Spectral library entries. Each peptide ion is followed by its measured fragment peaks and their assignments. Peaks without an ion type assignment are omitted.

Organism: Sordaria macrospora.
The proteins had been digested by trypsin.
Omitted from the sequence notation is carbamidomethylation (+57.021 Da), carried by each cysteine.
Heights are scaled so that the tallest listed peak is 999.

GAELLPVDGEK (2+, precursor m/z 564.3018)
> mz:84.081 ab:11 "imm(K-NH3)"
> mz:86.097 ab:84 "imm(L/I)"
> mz:101.071 ab:131 "a2"
> mz:102.055 ab:103 "imm(E)"
> mz:129.066 ab:280 "b2"
> mz:129.102 ab:25 "y1-H2O"
> mz:147.113 ab:22 "y1"
> mz:169.134 ab:49 "int. PV-CO"
> mz:197.129 ab:71 "int. PV"
> mz:199.181 ab:15 "int. LL-CO"
> mz:201.087 ab:19 "int. AE"
> mz:215.139 ab:39 "int. EL-CO"
> mz:227.177 ab:18 "int. LL"
> mz:230.114 ab:18 "a3"
> mz:243.135 ab:87 "int. EL"
> mz:258.109 ab:353 "b3"
> mz:310.213 ab:13 "int. LPV"
> mz:312.156 ab:53 "int. PVD"
> mz:314.172 ab:14 "int. AEL"
> mz:322.666 ab:44 "y6++"
> mz:333.177 ab:148 "y3"
> mz:343.198 ab:67 "a4"
> mz:353.184 ab:20 "b4-H2O"
> mz:369.180 ab:20 "int. PVDG"
> mz:371.193 ab:184 "b4"
> mz:448.204 ab:131 "y4"
> mz:456.282 ab:60 "a5"
> mz:484.273 ab:26 "b5"
> mz:498.220 ab:80 "int. PVDGE"
> mz:547.271 ab:37 "y5"
> mz:626.314 ab:43 "y6-H2O"
> mz:644.326 ab:999 "y6"
> mz:739.401 ab:26 "y7-H2O"
> mz:757.411 ab:276 "y7"
> mz:870.492 ab:114 "y8"
> mz:999.534 ab:22 "y9"
Conf.: near certain

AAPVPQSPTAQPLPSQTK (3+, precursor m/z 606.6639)
> mz:129.102 ab:74 "y1-H2O"
> mz:147.113 ab:35 "y1"
> mz:169.133 ab:260 "int. PV-CO"
> mz:183.149 ab:180 "int. PL-CO"
> mz:185.092 ab:36 "int. SP"
> mz:197.129 ab:134 "int. PV"
> mz:211.144 ab:75 "int. PL"
> mz:226.118 ab:161 "int. PQ"
> mz:240.134 ab:234 "b3"
> mz:286.140 ab:48 "int. SPT"
> mz:295.141 ab:66 "int. PQS-H2O"
> mz:311.208 ab:91 "a4"
> mz:313.151 ab:227 "int. PQS"
> mz:339.203 ab:84 "b4"
> mz:385.725 ab:41 "y7++"
> mz:398.203 ab:71 "int. PTAQ"
> mz:414.199 ab:50 "int. QSPT"
> mz:463.251 ab:43 "y4"
> mz:509.270 ab:58 "int. PVPQS"
> mz:511.253 ab:71 "int. PQSPT"
> mz:542.293 ab:64 "y5-H2O"
> mz:560.304 ab:999 "y5"
> mz:582.290 ab:45 "int. PQSPTA"
> mz:673.389 ab:81 "y6"
> mz:740.390 ab:38 "y14++"
> mz:770.440 ab:894 "y7"
> mz:831.432 ab:128 "b9-H2O"
> mz:881.477 ab:90 "y8-NH3"
> mz:902.475 ab:144 "b10-H2O"
> mz:903.465 ab:106 "b10-NH3"
> mz:920.478 ab:59 "b10"
> mz:1048.532 ab:73 "b11"
> mz:1167.621 ab:54 "y11"
> mz:1254.649 ab:48 "y12"
Conf.: near certain

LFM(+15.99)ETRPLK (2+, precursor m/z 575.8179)
> mz:84.045 ab:24 "imm(E-H2O)"
> mz:84.081 ab:104 "imm(K-NH3)"
> mz:86.097 ab:637 "imm(L/I)"
> mz:102.055 ab:20 "imm(E)"
> mz:120.081 ab:563 "imm(F)"
> mz:129.102 ab:148 "y1-H2O"
> mz:130.086 ab:106 "y1-NH3"
> mz:147.112 ab:185 "y1"
> mz:211.144 ab:28 "int. PL"
> mz:233.165 ab:999 "a2"
> mz:261.159 ab:259 "b2"
> mz:277.086 ab:26 "int. M(+15.99)E"
> mz:295.109 ab:28 "int. FM(+15.99)"
> mz:357.250 ab:152 "y3"
> mz:408.195 ab:65 "b3"
> mz:413.744 ab:121 "y7-CH4SO++"
> mz:445.741 ab:207 "y7++"
> mz:487.276 ab:230 "y8-CH4SO++"
> mz:510.266 ab:30 "y8-H2O++"
> mz:513.348 ab:87 "y4"
> mz:519.277 ab:373 "y8++"
> mz:543.820 ab:273 "p-CH4SO++"
> mz:614.397 ab:359 "y5"
> mz:725.426 ab:64 "y6-H2O"
> mz:730.382 ab:52 "b6-CH4SO"
> mz:743.439 ab:542 "y6"
> mz:794.382 ab:87 "b6"
> mz:826.478 ab:652 "y7-CH4SO"
> mz:872.464 ab:31 "y7-H2O"
> mz:873.452 ab:38 "y7-NH3"
> mz:890.473 ab:639 "y7"
> mz:973.544 ab:180 "y8-CH4SO"
> mz:1037.534 ab:99 "y8"
> mz:1150.628 ab:575 "p"
Conf.: near certain

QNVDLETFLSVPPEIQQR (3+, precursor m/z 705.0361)
> mz:175.119 ab:15 "y1"
> mz:183.113 ab:16 "int. LS-H2O"
> mz:201.123 ab:19 "int. LS"
> mz:227.103 ab:11 "int. PE"
> mz:243.109 ab:11 "b2"
> mz:324.157 ab:14 "int. PPE"
> mz:385.711 ab:59 "y6++"
> mz:434.238 ab:306 "y7++"
> mz:437.240 ab:11 "int. PPEI"
> mz:440.179 ab:34 "b4-NH3"
> mz:457.208 ab:14 "b4"
> mz:544.323 ab:45 "y4"
> mz:553.263 ab:22 "b5-NH3"
> mz:570.289 ab:18 "b5"
> mz:673.365 ab:29 "y5"
> mz:681.320 ab:16 "b6-H2O"
> mz:682.304 ab:22 "b6-NH3"
> mz:699.327 ab:37 "b6"
> mz:770.416 ab:162 "y6"
> mz:782.367 ab:85 "b7-H2O"
> mz:783.353 ab:31 "b7-NH3"
> mz:800.379 ab:86 "b7"
> mz:850.439 ab:50 "y7-NH3"
> mz:867.467 ab:999 "y7"
> mz:929.436 ab:37 "b8-H2O"
> mz:930.421 ab:19 "b8-NH3"
> mz:947.446 ab:54 "b8"
> mz:966.535 ab:30 "y8"
> mz:1053.572 ab:72 "y9"
> mz:1129.553 ab:38 "b10-H2O"
Conf.: near certain